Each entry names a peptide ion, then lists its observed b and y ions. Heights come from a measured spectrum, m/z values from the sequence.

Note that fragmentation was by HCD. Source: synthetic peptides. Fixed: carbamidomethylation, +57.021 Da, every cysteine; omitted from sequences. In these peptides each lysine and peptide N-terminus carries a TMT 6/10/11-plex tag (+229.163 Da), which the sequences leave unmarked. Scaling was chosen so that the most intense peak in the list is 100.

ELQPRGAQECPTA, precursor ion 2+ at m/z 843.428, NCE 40
191.103 24 y2
288.155 44 y3
359.213 61 b1
448.186 10 y4
455.769 4 b6^2+
472.297 40 b2
491.288 3 b7^2+
555.317 14 b8^2+
600.355 100 b3
619.838 40 b9^2+
697.408 3 b4
699.854 25 b10^2+
748.380 6 b11^2+
798.904 5 b12^2+
853.509 5 b5
910.531 1 b6
981.568 6 b7
989.447 3 y9
1086.500 26 y10
1109.626 6 b8
1214.558 14 y11
1238.669 17 b9
1327.642 23 y12
1398.700 5 b10

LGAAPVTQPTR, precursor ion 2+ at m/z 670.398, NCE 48
175.119 46 y1
276.167 2 y2
343.254 26 b1
351.201 4 y6^2+
373.219 26 y3
400.276 39 b2
471.313 74 b3
501.278 6 y4
542.350 100 b4
602.326 7 y5
639.403 7 b5
701.394 2 y6
738.471 11 b6
798.447 11 y7
839.519 4 b7
869.484 4 y8
940.521 3 y9
997.543 11 y10

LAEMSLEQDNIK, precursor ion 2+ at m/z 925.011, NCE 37
343.254 81 b1
376.276 100 y1
414.291 53 b2
489.360 29 y2
543.334 96 b3
603.403 78 y3
674.374 49 b4
718.430 23 y4
761.406 62 b5
846.488 33 y5
874.491 29 b6
975.531 24 y6
1003.533 36 b7
1088.615 9 y7
1131.592 12 b8
1175.647 16 y8
1246.619 30 b9
1306.687 11 y9
1360.662 20 b10
1435.730 6 y10
1473.746 6 b11
1506.767 11 y11

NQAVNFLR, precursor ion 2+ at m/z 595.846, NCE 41
175.119 100 y1
288.203 8 y2
344.213 30 b1
435.271 9 y3
472.272 62 b2
543.309 92 b3
549.314 9 y4
642.377 51 b4
648.383 10 y5
719.420 13 y6
756.420 87 b5
847.478 15 y7
903.489 19 b6

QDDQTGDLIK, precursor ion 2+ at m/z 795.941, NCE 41
358.229 30 b1
376.276 100 y1
473.256 55 b2
489.360 33 y2
588.283 100 b3
602.444 56 y3
716.341 28 b4
717.471 6 y4
774.492 17 y5
817.389 11 b5
874.410 4 b6
875.540 10 y6
989.437 91 b7
1003.599 16 y7
1102.521 29 b8
1118.625 5 y8
1215.605 13 b9
1233.652 11 y9

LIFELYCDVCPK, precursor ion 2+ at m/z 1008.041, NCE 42
343.254 100 b1
376.276 27 y1
456.338 54 b2
473.328 88 y2
603.407 30 b3
633.359 20 y3
732.449 60 b4
845.533 20 b5
847.455 4 y5
1007.485 5 y6
1008.597 6 b6
1168.627 1 b7
1170.548 2 y7
1283.654 10 b8

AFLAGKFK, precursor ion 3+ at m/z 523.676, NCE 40
301.207 100 b1
376.276 50 y1
440.805 5 y3^2+
448.276 94 b2
469.315 25 y4^2+
504.834 44 y5^2+
523.344 99 y2
523.842 21 b6^2+
561.360 100 b3
597.376 10 b7^2+
632.397 38 b4
634.910 63 y7^2+
689.418 15 b5
880.602 7 y3
937.624 33 y4
1008.661 40 y5
1121.745 10 y6
1268.813 4 y7

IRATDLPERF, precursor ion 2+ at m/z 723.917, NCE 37
166.086 4 y1
322.187 12 y2
343.254 4 b1
393.737 15 b5^2+
450.279 3 b6^2+
498.806 4 b7^2+
499.355 5 b2
548.283 8 y4
552.793 1 y9^2+
563.327 5 b8^2+
570.393 1 b3
641.377 11 b9^2+
661.367 74 y5
671.440 3 b4
776.394 2 y6
786.467 100 b5
877.441 2 y7
899.551 9 b6
948.479 7 y8
1125.646 13 b8

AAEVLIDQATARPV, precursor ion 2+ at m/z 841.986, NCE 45
215.139 45 y2
301.207 55 b1
371.240 7 y3
372.244 39 b2
442.277 7 y4
501.287 100 b3
543.325 3 y5
600.355 73 b4
614.362 4 y6
713.440 51 b5
742.421 35 y7
826.524 8 b6
857.448 5 y8
941.551 15 b7
970.532 3 y9
1069.609 2 b8
1083.616 4 y10
1140.646 1 b9
1182.684 4 y11
1311.727 2 y12
1312.731 2 b11
1382.764 2 y13

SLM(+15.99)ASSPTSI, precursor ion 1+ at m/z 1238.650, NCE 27
317.202 5 b1
417.234 10 y4
430.286 13 b2
504.266 3 y5
577.322 20 b3
648.359 27 b4
735.391 37 b5
809.371 4 y8
822.423 100 b6
922.455 4 y9
1020.523 17 b8
1107.555 19 b9

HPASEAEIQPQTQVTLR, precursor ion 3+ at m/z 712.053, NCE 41
175.119 50 y1
268.163 20 b3^2+
288.203 10 y2
311.679 16 b4^2+
367.229 100 b1
376.200 43 b5^2+
389.251 9 y3
411.719 37 b6^2+
464.282 3 b2
471.772 3 y8^2+
476.240 12 b7^2+
488.319 6 y4
535.319 26 b3
616.378 10 y5
622.351 10 b4
717.425 17 y6
751.394 25 b5
822.431 25 b6
845.484 11 y7
942.537 86 y8
951.473 44 b7
1064.557 5 b8
1070.595 9 y9
1183.679 3 y10

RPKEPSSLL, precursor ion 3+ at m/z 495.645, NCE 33
132.102 56 y1
193.639 20 b1^2+
245.186 20 y2
332.218 1 y3
386.271 6 b1
420.795 9 b3^2+
485.316 100 b4^2+
516.303 24 y5
550.332 3 y8^2+
577.358 11 b6^2+
620.874 54 b7^2+
677.416 37 b8^2+
1099.656 3 y8

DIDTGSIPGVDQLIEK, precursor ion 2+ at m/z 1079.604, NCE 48
345.197 100 b1
376.276 28 y1
458.281 18 b2
505.318 18 y2
573.308 67 b3
618.402 9 y3
674.356 12 b4
731.377 26 b5
731.486 2 y4
818.409 29 b6
859.545 2 y5
931.493 5 b7